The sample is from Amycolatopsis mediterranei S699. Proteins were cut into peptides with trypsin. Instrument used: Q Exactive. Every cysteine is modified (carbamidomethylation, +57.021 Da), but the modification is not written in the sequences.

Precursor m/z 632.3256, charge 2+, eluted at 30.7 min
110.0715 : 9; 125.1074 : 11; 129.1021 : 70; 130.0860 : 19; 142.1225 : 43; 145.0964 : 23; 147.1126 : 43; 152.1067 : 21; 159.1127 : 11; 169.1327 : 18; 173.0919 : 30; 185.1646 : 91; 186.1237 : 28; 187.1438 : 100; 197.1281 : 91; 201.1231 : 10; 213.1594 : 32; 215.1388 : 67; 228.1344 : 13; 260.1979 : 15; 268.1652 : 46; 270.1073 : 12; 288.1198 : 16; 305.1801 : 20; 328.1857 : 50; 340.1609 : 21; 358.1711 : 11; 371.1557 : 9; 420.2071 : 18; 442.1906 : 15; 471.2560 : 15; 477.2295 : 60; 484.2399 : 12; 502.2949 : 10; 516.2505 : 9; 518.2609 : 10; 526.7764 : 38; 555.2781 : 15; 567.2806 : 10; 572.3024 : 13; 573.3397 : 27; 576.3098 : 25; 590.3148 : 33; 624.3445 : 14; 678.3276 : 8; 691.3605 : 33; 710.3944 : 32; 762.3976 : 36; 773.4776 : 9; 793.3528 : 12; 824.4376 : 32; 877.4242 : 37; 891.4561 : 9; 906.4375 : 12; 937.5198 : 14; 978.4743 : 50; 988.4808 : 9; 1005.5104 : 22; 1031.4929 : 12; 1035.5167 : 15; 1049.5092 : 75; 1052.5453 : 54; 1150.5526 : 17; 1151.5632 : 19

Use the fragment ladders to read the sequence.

Precursor neutral mass is 1262.637 Da (m/z 632.3256, charge state 2+).

Start at 19.018 (water plus a proton) and follow the y series from the C-terminus:
y ion 305.1801: +286.1623 = a stretch of undetermined residues
y ion 420.2071: +115.0270 = D
y ion 477.2295: +57.0224 = G
y ion 590.3148: +113.0853 = L/I
y ion 691.3605: +101.0457 = T
y ion 762.3976: +71.0371 = A
y ion 877.4242: +115.0266 = D
y ion 978.4743: +101.0501 = T
y ion 1049.5092: +71.0349 = A
y ion 1150.5526: +101.0434 = T
Remainder from the last y ion to MH+: 113.09 = L/I

The steps fix LTATDATLGD[286.1623 Da], where a mass stands for residues that they leave open. Read L as L or I.

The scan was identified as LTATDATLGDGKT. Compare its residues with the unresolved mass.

286.1623: GKT, 286.164 by calculation
The whole peptide comes to 1262.635 Da, against 1262.637 measured.

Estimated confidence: very strong, 99%
Interpreted peaks: internal-TA-CO (145.10); internal-TA (173.09); internal-GK (186.12); a2 (187.14); b2-H2O (197.13); b2 (215.14); b3-H2O (268.17); internal-ATD-H2O (270.11); internal-ATD (288.12); y3 (305.18); internal-GDGK (358.17); y4 (420.21); y5 (477.23); b5-H2O (484.24); y11-H2O^2 (516.25); b6-H2O (555.28); y6-H2O (572.30); y6 (590.31); y7 (691.36); y8 (762.40); y9 (877.42); y10 (978.47); y11-H2O (1031.49); y11 (1049.51); y12 (1150.55); y12 isotope (1151.56)